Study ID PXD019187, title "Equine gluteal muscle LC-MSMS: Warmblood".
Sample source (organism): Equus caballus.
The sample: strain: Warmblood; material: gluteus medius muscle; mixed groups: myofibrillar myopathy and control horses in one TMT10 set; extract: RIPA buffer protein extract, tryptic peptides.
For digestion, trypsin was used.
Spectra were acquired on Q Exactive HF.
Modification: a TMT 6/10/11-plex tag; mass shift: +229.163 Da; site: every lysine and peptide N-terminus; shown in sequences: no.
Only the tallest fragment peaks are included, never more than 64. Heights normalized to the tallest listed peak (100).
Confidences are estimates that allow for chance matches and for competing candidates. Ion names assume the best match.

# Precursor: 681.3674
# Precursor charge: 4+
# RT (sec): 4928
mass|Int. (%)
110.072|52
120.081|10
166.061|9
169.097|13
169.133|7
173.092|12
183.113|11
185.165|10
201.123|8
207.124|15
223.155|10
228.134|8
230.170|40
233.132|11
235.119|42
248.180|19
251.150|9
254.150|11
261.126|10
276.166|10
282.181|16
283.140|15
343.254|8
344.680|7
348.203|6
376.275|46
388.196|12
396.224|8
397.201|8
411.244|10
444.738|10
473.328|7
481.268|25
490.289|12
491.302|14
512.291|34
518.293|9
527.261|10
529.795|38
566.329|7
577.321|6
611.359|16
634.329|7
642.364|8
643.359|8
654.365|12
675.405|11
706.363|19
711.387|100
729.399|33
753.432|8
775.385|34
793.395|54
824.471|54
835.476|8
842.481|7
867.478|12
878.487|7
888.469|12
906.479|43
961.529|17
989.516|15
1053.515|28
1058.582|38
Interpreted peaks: y1 +K at 376.275; y2 +D at 491.302; y3 +Y at 654.365; y4 +G at 711.387; y5 +I at 824.471; y6 +H at 961.529; y6^2 at 481.268; y7 +P at 1058.582; y7^2 at 529.795; y9^2 +LN at 643.359; y11^2 +TA at 729.399; y13^2 +LV at 835.476; b1 +L at 343.254; b2 +M(+15.99) at 490.289; b3 +S at 577.321; b4 +E at 706.363; b5 +S at 793.395; b6 +L at 906.479; b7 +M(+15.99) at 1053.515; b4-CH4SO at 642.364; b5-H2O at 775.385; b6-CH4SO at 842.481; b6-H2O at 888.469; b7-CH4SO at 989.516; a6 at 878.487; internal-TA at 173.092; internal-SL-H2O at 183.113; internal-SL at 201.123; internal-PH-CO at 207.124; internal-HI-CO at 223.155; internal-LN at 228.134; internal-LM(+15.99)-CO at 233.132; internal-PH at 235.119; internal-HI at 251.150; internal-LM(+15.99) at 261.126; internal-PHI at 348.203; internal-ALNP at 396.224; Imm-H at 110.072; tag ion at 230.170
Best candidate: LM(+15.99)SESLM(+15.99)LVTALNPHIGYDK
ID confidence: near certain, 99%
PTMs: oxidation on M2 and oxidation on M7 | Formula: C115[13C]8H202N26[15N]2O36S2 | Calculated mass: 2721.4487 Da | Error: -3.0 ppm | Share of listed intensity explained: 75% | Neutral mass: 2721.440 Da